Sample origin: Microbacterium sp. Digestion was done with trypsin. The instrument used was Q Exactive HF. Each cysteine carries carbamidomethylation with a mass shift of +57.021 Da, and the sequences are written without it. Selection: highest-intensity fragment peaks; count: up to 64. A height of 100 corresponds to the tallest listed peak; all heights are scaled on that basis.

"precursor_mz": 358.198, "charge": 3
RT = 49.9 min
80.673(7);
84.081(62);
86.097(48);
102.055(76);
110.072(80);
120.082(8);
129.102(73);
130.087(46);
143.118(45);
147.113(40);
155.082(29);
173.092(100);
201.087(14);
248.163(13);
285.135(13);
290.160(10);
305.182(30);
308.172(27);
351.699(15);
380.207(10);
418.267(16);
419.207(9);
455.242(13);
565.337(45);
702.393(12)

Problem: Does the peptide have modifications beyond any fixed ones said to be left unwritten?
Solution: None.

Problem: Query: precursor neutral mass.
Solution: Mass (neutral) 1071.572 Da, computed as (m/z − 1.00728) × 3.

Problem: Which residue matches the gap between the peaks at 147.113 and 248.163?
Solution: Peak-to-peak difference 101.050; matches threonine (T), residue mass 101.048.

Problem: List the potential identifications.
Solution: AEGLHFLGTK (0.99)

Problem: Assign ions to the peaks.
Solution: y1 (147.11), y2 (248.16), y3 (305.18), y4 (418.27), y5 (565.34), y6 (702.39), y6^2 (351.70), b2 (201.09), y1-18 (129.10), y1-17 (130.09), a2 (173.09), int HF (285.14), int GLH (308.17), int GLHF (455.24), immonium K-17 (84.08), immonium L/I (86.10), immonium E (102.06), immonium H (110.07), immonium F (120.08)

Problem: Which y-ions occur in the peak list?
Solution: y1, y2, y3, y4, y5 and y6.

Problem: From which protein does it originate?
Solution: Glycine betaine ABC transporter substrate-binding protein (F6W70_16165, A0AAD3WZC9, Microbacterium maritypicum), residues 232 to 241 (other genes whose proteins hold it: 2).

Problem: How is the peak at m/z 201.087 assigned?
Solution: The peak at m/z 201.087 belongs to b2, i.e. the first 2 residues (AE), charge 1+.